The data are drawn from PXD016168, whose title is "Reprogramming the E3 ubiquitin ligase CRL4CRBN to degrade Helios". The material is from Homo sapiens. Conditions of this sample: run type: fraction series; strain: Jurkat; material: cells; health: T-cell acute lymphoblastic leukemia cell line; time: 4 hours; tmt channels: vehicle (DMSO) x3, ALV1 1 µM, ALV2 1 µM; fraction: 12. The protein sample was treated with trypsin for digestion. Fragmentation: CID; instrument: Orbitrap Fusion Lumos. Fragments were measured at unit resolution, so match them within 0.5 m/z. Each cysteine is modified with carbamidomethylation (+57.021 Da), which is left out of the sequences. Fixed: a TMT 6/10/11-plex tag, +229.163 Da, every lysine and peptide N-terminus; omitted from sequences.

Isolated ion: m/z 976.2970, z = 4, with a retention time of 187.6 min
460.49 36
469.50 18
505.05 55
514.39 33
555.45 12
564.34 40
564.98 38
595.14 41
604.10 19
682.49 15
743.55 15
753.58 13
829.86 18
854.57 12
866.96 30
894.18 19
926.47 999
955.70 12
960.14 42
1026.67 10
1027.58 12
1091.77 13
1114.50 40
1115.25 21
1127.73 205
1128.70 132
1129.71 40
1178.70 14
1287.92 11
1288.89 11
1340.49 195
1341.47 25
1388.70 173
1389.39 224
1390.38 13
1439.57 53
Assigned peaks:
514.39: b4
564.34: b11^2
1114.50: y19^2
1127.73: b11
1128.70: b11 13C
1388.70: y25^2
What it could be:
1. AAAAPAATTATPPPEGAPPQPGVHNLPVPTLFGTVK: 0.90
Mods: only the fixed ones
Molecular formula: C173[13C]8H287N43[15N]2O50
Calculated mass: 3901.1508 Da
Matched intensity: 23%
Bond coverage: 3 of 35
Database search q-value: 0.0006
Protein: Zinc finger CCCH domain-containing protein 4 (ZC3H4, Q9UPT8)
Residues: 1225-1260
Taxon: Homo sapiens
Neutral mass: 3901.159 Da
Order not fixed by the main ion series: A1-A4, P5-T11, P12-A17, P18-K36